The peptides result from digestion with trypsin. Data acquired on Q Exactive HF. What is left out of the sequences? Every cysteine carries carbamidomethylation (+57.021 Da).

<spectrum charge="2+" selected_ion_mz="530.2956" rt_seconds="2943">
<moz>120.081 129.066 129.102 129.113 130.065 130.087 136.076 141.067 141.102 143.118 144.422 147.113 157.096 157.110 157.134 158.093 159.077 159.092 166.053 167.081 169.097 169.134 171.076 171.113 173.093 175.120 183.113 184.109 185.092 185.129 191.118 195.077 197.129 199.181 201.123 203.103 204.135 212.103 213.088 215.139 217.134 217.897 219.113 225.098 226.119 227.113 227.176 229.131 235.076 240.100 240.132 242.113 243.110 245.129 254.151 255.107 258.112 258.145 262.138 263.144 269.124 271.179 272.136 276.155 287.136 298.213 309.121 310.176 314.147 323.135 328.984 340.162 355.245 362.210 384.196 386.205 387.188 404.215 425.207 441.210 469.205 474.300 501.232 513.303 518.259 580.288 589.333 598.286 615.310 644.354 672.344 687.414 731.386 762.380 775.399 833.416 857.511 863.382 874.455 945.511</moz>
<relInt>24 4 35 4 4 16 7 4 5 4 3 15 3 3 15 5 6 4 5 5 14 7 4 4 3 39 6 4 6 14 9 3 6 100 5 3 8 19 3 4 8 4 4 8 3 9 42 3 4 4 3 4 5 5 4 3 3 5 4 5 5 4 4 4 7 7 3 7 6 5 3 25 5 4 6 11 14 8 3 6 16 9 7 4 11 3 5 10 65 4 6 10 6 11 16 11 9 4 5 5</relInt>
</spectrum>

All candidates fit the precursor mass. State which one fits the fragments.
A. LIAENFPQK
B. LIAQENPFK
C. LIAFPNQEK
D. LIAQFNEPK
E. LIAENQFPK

LIAFPNQEK, choice C.

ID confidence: high
Peak labels:
y1+ 147.113
y2+ 276.155
y3+ 404.215
y4+ 518.259
y5+ 615.310
y6+ 762.380
y7+ 833.416
b2+ 227.176
b3+ 298.213
y1-H2O+ 129.102
y1-NH3+ 130.087
y2-H2O+ 258.145
y3-H2O+ 386.205
y3-NH3+ 387.188
y4-NH3+ 501.232
y5-NH3+ 598.286
a2+ 199.181
int(PNQ) 340.162
int(PNQE) 469.205
immonium F 120.081